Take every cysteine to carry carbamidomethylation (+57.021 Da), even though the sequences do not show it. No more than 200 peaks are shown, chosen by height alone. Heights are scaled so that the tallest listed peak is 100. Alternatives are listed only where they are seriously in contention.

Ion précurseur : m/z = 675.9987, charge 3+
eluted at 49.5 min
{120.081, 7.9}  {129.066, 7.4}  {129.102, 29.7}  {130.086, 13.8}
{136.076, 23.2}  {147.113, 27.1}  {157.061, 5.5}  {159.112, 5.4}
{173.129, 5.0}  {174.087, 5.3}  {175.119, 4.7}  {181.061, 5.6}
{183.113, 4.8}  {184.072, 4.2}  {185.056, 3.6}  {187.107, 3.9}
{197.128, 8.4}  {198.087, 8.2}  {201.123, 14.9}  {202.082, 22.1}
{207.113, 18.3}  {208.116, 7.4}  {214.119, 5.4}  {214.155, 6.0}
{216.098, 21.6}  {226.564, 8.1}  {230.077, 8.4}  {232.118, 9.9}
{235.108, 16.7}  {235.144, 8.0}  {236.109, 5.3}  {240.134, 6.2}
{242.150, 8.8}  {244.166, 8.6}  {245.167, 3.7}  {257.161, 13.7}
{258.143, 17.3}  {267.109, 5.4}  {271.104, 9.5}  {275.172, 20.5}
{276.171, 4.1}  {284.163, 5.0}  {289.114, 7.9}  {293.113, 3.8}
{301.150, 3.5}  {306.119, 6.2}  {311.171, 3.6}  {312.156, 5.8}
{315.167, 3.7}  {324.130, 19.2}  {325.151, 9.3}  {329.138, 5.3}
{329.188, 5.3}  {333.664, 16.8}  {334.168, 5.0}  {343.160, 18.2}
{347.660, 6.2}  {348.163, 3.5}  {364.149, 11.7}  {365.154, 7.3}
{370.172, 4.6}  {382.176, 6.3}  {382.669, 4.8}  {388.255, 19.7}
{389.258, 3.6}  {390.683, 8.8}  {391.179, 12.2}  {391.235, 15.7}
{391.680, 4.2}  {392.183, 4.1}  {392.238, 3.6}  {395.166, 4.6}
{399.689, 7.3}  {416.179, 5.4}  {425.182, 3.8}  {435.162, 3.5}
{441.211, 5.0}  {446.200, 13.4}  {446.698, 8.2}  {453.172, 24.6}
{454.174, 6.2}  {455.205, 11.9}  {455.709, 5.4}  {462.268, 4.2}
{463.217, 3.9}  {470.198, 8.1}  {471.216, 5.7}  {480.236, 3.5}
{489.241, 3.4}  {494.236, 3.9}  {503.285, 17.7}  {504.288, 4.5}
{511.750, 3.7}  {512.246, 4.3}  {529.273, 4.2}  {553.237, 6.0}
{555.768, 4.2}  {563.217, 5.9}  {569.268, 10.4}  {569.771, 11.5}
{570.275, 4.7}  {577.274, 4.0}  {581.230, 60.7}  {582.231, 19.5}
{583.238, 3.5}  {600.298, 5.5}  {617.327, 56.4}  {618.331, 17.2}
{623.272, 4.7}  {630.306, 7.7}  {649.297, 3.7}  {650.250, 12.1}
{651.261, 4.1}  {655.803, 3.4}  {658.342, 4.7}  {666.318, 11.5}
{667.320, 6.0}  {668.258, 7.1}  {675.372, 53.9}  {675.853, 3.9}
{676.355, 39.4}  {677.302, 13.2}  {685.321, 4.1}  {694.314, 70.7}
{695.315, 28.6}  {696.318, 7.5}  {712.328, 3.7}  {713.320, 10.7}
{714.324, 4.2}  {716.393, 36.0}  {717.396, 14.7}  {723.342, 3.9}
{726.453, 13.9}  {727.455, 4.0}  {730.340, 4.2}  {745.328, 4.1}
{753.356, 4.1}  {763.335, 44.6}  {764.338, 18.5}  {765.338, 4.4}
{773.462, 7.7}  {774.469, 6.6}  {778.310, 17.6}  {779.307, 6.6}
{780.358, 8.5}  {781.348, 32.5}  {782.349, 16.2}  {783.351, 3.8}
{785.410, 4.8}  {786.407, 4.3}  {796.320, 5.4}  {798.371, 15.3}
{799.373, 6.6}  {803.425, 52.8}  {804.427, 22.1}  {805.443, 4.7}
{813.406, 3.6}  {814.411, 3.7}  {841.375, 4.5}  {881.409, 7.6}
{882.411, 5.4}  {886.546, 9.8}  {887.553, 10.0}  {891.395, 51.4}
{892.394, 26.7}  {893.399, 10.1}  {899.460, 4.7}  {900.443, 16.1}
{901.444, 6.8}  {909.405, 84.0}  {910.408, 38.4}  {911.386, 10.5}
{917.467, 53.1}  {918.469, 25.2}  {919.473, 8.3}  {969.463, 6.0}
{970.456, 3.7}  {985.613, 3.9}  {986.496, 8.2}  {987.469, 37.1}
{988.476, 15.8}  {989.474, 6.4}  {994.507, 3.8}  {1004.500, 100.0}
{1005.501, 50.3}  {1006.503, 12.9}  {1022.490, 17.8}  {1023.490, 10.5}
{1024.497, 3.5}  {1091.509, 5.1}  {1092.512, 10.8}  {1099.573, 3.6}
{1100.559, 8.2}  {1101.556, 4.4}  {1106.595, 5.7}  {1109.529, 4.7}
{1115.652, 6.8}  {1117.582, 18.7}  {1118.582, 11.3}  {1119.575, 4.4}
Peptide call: ADHEQLSQISNSVNDLQK (0.99)
Chemical formula: C83H136N26O33
Calculated mass: 2024.9763 Da
Error: -1.0 ppm
Matched intensity: 70%
Cleavages seen: 15 of 17
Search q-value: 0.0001
From protein: S-layer protein (Ferpe_0956, H9UC23)
Residues: 919-936
Taxon: Fervidobacterium pennivorans
Stretches of unproven order: A1-H3
Fragment assignments:
- 129.102: y1-18
- 130.086: y1-17
- 147.113: y1
- 159.112: int SV-28
- 173.129: int LS-28
- 174.087: int SN-28
- 183.113: int LS-18
- 184.072: int SN-18
- 187.107: int SV
- 198.087: int SQ-18
- 201.123: int LS
- 202.082: int SN
- 214.119: int VN
- 214.155: int QL-28
- 216.098: int SQ
- 230.077: int ND
- 242.150: int QL
- 257.161: y2-18
- 258.143: y2-17
- 267.109: int HE
- 271.104: int SNS-18
- 275.172: y2
- 289.114: int SNS
- 301.150: int NSV
- 306.119: b3-18
- 315.167: int ISN
- 324.130: b3
- 343.160: int NDL
- 347.660: b6(2+)
- 348.163: b6(2+) M+1
- 382.176: b7-18(2+)
- 388.255: y3
- 389.258: y3 M+1
- 391.179: b7(2+)
- 391.680: b7(2+) M+1
- 392.183: b7(2+) M+2
- 395.166: int HEQ
- 416.179: int SVND
- 435.162: b4-18
- 446.200: b8-18(2+)
- 446.698: b8-18(2+) M+1
- 453.172: b4
- 454.174: b4 M+1
- 455.205: b8(2+)
- 455.709: b8(2+) M+1
- 471.216: int NDLQ
- 494.236: y9-17(2+)
- 503.285: y4
- 504.288: y4 M+1
- 511.750: b9(2+)
- 553.237: a5
- 563.217: b5-18
- 581.230: b5
- 582.231: b5 M+1
- 583.238: b5 M+2
- 600.298: y5-17
- 617.327: y5
- 618.331: y5 M+1
- 655.803: b12(2+)
- 666.318: a6
- 667.320: a6 M+1
- 694.314: b6
- 695.315: b6 M+1
- 696.318: b6 M+2
- 716.393: y6
- 717.396: y6 M+1
- 753.356: b14-18(2+)
- 763.335: b7-18
- 764.338: b7-18 M+1
- 765.338: b7-18 M+2
- 781.348: b7
- 782.349: b7 M+1
- 783.351: b7 M+2
- 785.410: y7-18
- 786.407: y7-18 M+1
- 803.425: y7
- 804.427: y7 M+1
- 881.409: a8
- 882.411: a8 M+1
- 891.395: b8-18
- 892.394: b8-18 M+1
- 893.399: b8-18 M+2
- 899.460: y8-18
- 900.443: y8-17
- 901.444: y8-17 M+1
- 909.405: b8
- 910.408: b8 M+1
- 917.467: y8
- 918.469: y8 M+1
- 919.473: y8 M+2
- 969.463: y17-17(2+)
- 986.496: y9-18
- 987.469: y9-17
- 988.476: y9-17 M+1
- 989.474: y9-17 M+2
- 1004.500: y9
- 1005.501: y9 M+1
- 1006.503: y9 M+2
- 1022.490: b9
- 1023.490: b9 M+1
- 1024.497: b9 M+2
- 1091.509: b10-18
- 1099.573: y10-18
- 1100.559: y10-17
- 1101.556: y10-17 M+1
- 1109.529: b10
- 1117.582: y10
- 1118.582: y10 M+1

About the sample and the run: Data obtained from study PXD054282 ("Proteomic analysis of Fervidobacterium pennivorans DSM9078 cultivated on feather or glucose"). Organism: Fervidobacterium pennivorans DSM 9078. Recorded for this sample: strain: DSM 9078; genome: CP003260. Digestion enzyme: trypsin. For these measurements the instrument was Orbitrap Exploris 480.